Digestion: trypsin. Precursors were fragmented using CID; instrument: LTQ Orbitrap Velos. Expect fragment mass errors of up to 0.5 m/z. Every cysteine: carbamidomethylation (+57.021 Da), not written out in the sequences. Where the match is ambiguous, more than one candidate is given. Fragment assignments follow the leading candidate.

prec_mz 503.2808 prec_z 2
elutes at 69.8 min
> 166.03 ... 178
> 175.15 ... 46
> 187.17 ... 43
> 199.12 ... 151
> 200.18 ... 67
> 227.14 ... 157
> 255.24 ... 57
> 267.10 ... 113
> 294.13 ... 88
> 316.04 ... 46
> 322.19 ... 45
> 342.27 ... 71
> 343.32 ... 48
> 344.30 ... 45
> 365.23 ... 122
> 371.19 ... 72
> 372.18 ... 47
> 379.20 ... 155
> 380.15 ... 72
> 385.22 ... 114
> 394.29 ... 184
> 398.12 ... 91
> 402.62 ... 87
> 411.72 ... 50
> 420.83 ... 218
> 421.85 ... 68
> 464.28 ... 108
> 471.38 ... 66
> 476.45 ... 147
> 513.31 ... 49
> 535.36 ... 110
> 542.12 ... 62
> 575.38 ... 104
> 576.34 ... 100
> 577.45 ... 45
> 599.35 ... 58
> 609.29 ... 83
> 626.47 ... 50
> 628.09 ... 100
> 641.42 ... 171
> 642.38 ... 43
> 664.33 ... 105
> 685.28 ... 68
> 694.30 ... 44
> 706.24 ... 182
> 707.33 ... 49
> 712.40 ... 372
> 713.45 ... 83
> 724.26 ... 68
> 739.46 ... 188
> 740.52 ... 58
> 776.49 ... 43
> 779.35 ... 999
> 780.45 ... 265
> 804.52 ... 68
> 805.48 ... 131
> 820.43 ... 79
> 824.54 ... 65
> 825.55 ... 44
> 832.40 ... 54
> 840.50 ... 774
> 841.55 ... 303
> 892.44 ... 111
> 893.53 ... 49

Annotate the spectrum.
y1 (166.03), y2 (294.13), y3 (365.23), y4 (464.28), y5 (535.36), y6 (664.33), y7 (779.35), y8 (892.44), b2 (227.14), b3 (342.27), b4 (471.38), b6 (641.42), b7 (712.40), b8 (840.50), b8^2+ (420.83), b7-H2O (694.30), a2 (199.12), b6 isotope (642.38), b7 isotope (713.45), y7 isotope (780.45), b8 isotope (841.55), y8 isotope (893.53)

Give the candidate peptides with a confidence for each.
- ILDEAVAKF [99%]

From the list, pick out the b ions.
b2, b3, b4, b6, b7 and b8.